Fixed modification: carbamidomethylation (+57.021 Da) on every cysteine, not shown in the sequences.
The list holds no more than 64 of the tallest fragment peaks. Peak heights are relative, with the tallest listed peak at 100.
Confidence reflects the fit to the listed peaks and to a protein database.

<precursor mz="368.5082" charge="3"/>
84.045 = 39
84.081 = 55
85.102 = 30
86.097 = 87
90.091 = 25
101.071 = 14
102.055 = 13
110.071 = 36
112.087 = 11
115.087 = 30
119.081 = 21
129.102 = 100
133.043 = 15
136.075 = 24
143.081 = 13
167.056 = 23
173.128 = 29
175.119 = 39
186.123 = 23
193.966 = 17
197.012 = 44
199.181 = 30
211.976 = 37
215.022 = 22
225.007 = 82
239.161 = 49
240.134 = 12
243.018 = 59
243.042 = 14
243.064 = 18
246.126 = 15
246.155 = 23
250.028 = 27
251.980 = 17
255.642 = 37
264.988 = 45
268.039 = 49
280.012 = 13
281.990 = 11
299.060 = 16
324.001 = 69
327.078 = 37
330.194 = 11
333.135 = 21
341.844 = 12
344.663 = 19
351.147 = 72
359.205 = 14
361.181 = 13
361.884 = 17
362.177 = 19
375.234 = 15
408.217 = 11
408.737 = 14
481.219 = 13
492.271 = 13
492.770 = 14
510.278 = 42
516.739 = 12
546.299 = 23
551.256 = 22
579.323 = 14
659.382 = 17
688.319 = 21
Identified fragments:
- 86.097: immonium L/I
- 110.071: immonium H
- 112.087: immonium R-NH3
- 115.087: a(2)
- 133.043: immonium C(cam)
- 143.081: b(2)
- 175.119: y(1)
- 344.663: y(6) 2+
- 481.219: y(8) 2+
- 516.739: y(9) 2+
- 551.256: y(5)
- 688.319: y(6)
Best candidate: AACIHSGMTR [99%]
Theoretical neutral mass: 1102.5012 Da; Error: +1.4 ppm; Share of listed intensity explained: 18%; Taxon: Homo sapiens; Residues the ladder does not order: C3-I4, S6-T9

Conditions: The study's record names Homo sapiens and Mus musculus. Enzymatic digestion was performed using trypsin. Measured on Q Exactive.